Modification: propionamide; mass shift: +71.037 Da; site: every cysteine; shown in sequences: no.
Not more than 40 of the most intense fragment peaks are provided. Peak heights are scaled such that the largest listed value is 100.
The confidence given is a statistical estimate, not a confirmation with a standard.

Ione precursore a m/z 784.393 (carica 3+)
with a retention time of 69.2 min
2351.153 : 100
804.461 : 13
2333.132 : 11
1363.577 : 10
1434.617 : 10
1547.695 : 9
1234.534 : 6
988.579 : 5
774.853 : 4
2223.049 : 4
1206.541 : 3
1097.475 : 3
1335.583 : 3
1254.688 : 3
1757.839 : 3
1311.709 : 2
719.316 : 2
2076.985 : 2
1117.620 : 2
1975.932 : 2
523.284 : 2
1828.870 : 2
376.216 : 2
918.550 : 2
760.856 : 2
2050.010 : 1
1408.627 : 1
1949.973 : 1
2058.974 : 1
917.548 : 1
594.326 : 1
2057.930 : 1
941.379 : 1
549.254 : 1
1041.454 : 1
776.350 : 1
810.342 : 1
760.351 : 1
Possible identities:
#1 KGDTFSCMVGHEALPLAFTQK (almost certain)
Mods: only the fixed ones; Intensity explained: 87%; Backbone bonds with an ion: 14 of 20; Protein match: Immunoglobulin heavy constant alpha 1 (IGHA1, P01876); Position in protein: 307-327; Precursor neutral mass: 2350.157 Da; Residues the ladder does not order: G2-T4, F5-C7, P15-L16, Q20-K21
Peak annotations: 2351.15: parent+ | 804.46: y7+ | 1363.58: b12+ | 1434.62: b13+ | 1547.70: b14+ | 1234.53: b11+ | 988.58: y9+ | 2223.05: y20+ | 1206.54: a11+ | 1097.48: b10+ | 1335.58: a12+ | 1254.69: y11+ | 1757.84: b16+ | 1311.71: y12+ | 2076.99: b19+ | 1117.62: y10+ | 1975.93: b18+ | 523.28: y4+ | 1828.87: b17+ | 376.22: y3+ | 1949.97: y17+ | 2058.97: b19-H2O+ | 917.55: y8+ | 594.33: y5+ | 941.38: b8+ | 810.34: b7+

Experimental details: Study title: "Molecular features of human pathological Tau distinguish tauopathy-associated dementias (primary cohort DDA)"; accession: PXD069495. Sample origin: Homo sapiens. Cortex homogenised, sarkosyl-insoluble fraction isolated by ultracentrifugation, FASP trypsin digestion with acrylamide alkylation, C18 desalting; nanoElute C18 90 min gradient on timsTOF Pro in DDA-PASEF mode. Experimental condition: material: cerebral cortex; clinical group: chronic traumatic encephalopathy; extract: sarkosyl-insoluble fraction. The sample was digested using trypsin. Instrument used: timsTOF Pro.